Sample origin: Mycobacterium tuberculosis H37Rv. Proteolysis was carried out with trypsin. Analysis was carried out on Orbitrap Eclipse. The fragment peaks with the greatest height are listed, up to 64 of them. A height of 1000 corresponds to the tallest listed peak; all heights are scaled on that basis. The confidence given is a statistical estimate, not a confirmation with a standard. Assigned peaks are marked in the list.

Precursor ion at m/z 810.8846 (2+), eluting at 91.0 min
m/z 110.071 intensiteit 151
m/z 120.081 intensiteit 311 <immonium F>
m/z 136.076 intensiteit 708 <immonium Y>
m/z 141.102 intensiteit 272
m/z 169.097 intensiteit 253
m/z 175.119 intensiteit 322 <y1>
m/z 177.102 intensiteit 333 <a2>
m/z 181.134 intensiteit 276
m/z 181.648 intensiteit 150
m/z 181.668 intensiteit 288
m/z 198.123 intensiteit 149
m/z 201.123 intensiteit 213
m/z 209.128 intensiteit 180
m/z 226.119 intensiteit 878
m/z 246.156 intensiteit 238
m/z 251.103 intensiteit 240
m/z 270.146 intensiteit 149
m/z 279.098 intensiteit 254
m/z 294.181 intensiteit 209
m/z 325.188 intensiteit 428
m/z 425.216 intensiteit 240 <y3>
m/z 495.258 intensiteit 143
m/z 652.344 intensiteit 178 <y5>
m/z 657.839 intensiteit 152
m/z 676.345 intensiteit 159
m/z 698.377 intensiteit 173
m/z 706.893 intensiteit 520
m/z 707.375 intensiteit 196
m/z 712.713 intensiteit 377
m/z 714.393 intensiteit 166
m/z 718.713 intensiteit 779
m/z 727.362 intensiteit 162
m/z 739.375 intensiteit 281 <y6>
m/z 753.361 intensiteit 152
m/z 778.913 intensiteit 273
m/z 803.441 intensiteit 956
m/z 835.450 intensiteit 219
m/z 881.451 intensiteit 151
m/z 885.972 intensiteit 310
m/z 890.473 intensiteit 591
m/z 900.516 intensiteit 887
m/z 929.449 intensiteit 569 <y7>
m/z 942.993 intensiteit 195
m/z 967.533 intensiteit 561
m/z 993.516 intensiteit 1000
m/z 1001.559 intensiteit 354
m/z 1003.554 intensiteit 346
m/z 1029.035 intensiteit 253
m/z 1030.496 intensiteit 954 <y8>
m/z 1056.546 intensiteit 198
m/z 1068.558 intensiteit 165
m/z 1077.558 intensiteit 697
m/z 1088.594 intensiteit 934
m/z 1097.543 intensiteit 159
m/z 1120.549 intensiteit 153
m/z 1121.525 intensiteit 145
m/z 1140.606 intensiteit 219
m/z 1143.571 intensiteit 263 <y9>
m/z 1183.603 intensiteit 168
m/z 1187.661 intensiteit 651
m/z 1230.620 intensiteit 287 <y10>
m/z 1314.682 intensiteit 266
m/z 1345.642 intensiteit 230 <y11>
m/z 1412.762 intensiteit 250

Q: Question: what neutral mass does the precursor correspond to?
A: Subtract 1.00728 from the m/z and multiply the result by 2: 1619.755 Da.

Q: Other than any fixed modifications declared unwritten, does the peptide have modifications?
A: Yes: oxidation to kynurenine on W8.

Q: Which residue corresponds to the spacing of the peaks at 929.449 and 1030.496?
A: A gap of 101.047 fits threonine (T), residue mass 101.048.

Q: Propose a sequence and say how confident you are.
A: GFADSLTW[Trp->Kynurenin]SQVYSR, 90%

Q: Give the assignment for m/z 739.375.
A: m/z: 739.375 | Ion: y6 | Description: the last 6 residues (SQVYSR), charge 1+

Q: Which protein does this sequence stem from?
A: Long-chain-fatty-acid--AMP ligase FadD26 (fadD26, P9WQ43), residues 36 to 49.

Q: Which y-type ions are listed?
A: y1, y3, y5, y6, y7, y8, y9, y10 and y11.

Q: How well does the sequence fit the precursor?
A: With a calculated m/z of 810.8863, the error comes to -2.1 ppm.